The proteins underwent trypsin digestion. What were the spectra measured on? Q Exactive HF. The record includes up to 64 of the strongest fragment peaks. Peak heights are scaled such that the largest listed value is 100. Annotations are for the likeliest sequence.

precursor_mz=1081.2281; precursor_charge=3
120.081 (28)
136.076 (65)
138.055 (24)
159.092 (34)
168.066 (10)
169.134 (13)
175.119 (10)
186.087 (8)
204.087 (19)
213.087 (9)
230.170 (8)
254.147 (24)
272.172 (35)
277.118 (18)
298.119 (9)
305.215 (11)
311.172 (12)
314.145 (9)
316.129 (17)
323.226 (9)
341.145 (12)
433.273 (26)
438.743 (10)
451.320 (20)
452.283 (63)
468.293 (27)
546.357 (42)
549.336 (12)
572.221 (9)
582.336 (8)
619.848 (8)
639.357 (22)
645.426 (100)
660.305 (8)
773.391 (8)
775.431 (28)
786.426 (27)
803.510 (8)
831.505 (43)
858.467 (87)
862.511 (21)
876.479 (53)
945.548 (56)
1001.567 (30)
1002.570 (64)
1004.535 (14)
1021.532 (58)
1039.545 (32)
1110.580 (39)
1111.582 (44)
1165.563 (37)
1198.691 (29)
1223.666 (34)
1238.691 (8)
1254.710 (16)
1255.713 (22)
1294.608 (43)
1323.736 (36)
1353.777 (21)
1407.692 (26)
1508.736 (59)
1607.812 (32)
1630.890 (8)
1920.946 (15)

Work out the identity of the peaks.
175.119 -> y1 | 272.172 -> y2 | 468.293 -> y4 | 582.336 -> y5 | 639.357 -> y6 | 786.426 -> y7 | 1004.535 -> y9 | 452.283 -> b1 | 549.336 -> b2 | 775.431 -> b4 | 876.479 -> b5 | 1039.545 -> b6 | 1110.580 -> b7 | 1223.666 -> b8 | 858.467 -> b5-H2O | 1021.532 -> b6-H2O | 311.172 -> internal-NPV | 314.145 -> internal-GQQ | 120.081 -> imm(F) | 136.076 -> imm(Y) | 305.215 -> intact tag | 1111.582 -> b7 isotope

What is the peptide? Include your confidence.
[TMTpro]-FPPETYALVGQQVTLEC[Carbamidomethyl]FAFGNPVPR
Probability: 0.99